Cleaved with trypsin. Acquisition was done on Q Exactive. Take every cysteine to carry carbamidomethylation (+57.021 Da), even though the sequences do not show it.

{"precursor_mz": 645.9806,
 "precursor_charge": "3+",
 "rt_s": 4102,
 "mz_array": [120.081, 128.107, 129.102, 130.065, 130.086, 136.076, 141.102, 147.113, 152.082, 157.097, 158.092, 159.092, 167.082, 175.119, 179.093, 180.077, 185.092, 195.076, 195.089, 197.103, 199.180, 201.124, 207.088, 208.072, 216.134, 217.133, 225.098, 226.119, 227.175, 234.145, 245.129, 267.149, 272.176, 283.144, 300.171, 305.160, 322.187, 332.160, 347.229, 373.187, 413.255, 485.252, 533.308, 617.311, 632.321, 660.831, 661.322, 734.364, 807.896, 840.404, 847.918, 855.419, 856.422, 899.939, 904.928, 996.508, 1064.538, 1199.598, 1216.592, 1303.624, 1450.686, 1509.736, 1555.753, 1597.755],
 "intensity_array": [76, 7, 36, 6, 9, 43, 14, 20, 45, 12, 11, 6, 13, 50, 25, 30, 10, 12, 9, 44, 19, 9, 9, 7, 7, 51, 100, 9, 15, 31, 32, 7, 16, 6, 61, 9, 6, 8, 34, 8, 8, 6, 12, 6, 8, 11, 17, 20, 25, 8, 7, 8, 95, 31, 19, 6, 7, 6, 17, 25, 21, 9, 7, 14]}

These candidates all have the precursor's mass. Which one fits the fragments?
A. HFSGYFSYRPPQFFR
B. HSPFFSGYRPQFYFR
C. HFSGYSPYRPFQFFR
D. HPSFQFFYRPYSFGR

The answer is B, HSPFFSGYRPQFYFR. Matched b and y ions stand at 3 for A, 11 for B, 3 for C and 4 for D.

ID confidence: very high, 99%
Interpreted peaks: 120.081 -> F immonium, 136.076 -> Y immonium, 157.097 -> internal-SP-CO, 158.092 -> y1-NH3, 167.082 -> internal-SP-H2O, 175.119 -> y1, 185.092 -> internal-SP, 197.103 -> a2, 207.088 -> b2-H2O, 217.133 -> internal-PF-CO, 225.098 -> b2, 226.119 -> internal-PQ, 245.129 -> internal-PF, 305.160 -> y2-NH3, 322.187 -> y2, 332.160 -> internal-SPF, 373.187 -> internal-PQF, 485.252 -> y3, 617.311 -> y9++, 632.321 -> y4, 660.831 -> y10++, 734.364 -> y11++, 807.896 -> y12++, 840.404 -> y6-NH3, 847.918 -> y13-NH3++, 856.422 -> y13++, 899.939 -> y14++, 996.508 -> y7-NH3, 1216.592 -> y9-NH3, 1303.624 -> y10-NH3, 1450.686 -> y11-NH3, 1597.755 -> y12-NH3